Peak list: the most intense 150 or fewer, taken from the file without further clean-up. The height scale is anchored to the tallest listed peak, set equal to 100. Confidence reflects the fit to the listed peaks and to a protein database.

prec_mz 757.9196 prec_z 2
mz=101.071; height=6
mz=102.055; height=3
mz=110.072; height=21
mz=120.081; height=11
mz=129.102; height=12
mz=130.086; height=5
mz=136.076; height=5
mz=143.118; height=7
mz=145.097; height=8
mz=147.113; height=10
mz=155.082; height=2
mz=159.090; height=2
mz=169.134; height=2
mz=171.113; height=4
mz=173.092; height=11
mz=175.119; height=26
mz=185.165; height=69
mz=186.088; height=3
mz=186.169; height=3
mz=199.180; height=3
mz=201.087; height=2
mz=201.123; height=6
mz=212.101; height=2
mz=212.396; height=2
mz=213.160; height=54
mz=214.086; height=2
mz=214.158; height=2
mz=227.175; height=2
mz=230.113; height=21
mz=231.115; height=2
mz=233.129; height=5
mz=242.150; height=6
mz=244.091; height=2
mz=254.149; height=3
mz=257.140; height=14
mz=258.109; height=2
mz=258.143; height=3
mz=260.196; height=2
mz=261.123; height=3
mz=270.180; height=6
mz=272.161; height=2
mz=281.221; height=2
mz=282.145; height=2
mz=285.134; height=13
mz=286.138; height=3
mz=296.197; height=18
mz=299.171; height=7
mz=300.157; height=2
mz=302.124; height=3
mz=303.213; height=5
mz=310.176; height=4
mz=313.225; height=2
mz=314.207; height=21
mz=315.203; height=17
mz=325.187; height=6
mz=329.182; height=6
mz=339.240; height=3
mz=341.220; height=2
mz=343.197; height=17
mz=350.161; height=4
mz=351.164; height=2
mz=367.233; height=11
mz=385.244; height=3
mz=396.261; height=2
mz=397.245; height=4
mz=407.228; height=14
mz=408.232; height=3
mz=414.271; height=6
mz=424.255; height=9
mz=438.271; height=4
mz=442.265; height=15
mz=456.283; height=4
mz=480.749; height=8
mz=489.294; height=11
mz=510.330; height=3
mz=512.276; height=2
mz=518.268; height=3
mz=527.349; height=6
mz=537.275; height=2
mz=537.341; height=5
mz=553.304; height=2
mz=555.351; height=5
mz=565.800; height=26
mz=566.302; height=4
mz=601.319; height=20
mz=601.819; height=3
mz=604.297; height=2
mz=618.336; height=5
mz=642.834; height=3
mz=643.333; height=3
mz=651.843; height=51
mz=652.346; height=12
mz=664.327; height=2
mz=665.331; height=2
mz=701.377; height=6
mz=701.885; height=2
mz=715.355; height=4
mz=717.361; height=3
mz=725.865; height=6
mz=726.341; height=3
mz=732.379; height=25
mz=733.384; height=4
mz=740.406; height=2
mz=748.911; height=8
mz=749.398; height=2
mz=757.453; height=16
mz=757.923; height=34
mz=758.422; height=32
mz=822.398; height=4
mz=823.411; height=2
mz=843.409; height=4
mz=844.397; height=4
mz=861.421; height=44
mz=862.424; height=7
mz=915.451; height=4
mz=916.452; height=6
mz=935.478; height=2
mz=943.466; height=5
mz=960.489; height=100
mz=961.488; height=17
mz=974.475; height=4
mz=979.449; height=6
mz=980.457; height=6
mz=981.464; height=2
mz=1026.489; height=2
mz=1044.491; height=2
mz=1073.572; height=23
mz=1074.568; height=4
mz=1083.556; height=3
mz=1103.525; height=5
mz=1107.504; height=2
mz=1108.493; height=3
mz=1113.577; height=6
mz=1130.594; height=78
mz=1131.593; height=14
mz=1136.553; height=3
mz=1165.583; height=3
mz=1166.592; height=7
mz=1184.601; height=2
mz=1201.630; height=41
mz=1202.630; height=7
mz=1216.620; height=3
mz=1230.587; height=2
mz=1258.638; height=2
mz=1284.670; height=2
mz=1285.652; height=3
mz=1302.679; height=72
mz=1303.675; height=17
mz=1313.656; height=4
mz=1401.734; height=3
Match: LVTAGIVENEWKR (99%)
Formula: C68H111N19O20; Calculated mass: 1513.8253 Da; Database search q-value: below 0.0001; Organism: Mus musculus; Measured neutral mass: 1513.825 Da
Interpreted peaks:
175.119  y1
303.213  y2
489.294  y3
618.336  y4
732.379  y5
861.421  y6
960.489  y7
480.749  y7(2+)
1073.572  y8
1130.594  y9
565.800  y9(2+)
1201.630  y10
601.319  y10(2+)
1302.679  y11
651.843  y11(2+)
701.377  y12(2+)
213.160  b2
314.207  b3
385.244  b4
442.265  b5
555.351  b6
715.355  y5-17
843.409  y6-18
844.397  y6-17
943.466  y7-17
1113.577  y9-17
1184.601  y10-17
1284.670  y11-18
1285.652  y11-17
642.834  y11-18(2+)
296.197  b3-18
367.233  b4-18
424.255  b5-18
537.341  b6-18
185.165  a2
414.271  a5
748.911  prec-18(2+)
757.923  prec(2+)
143.118  int(GI-28)
145.097  int(TA-28)
155.082  int(TA-18)
171.113  int(GI)
173.092  int(TA)
201.123  int(VT)
212.101  int(TAG-18)
230.113  int(TAG)
242.150  int(AGI)
244.091  int(EN)
254.149  int(VTA-18)
270.180  int(GIV)
272.161  int(VTA)
329.182  int(VTAG)
341.220  int(AGIV)
343.197  int(TAGI)
102.055  imm(E)
159.090  imm(W)
186.169  a2 13C
231.115  int(TAG) 13C
566.302  y9(2+) 13C
601.819  y10(2+) 13C
643.333  y11-18(2+) 13C
652.346  y11(2+) 13C
701.885  y12(2+) 13C
733.384  y5 13C
758.422  prec(2+) 13C
862.424  y6 13C
961.488  y7 13C
1074.568  y8 13C
1131.593  y9 13C
1202.630  y10 13C
1303.675  y11 13C

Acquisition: Origin (species): Mus musculus. Recorded for this sample: genotype: wild type; material: spleen; extract: integral membrane fraction (carbonate-extracted); time: adult. For digestion, trypsin was used.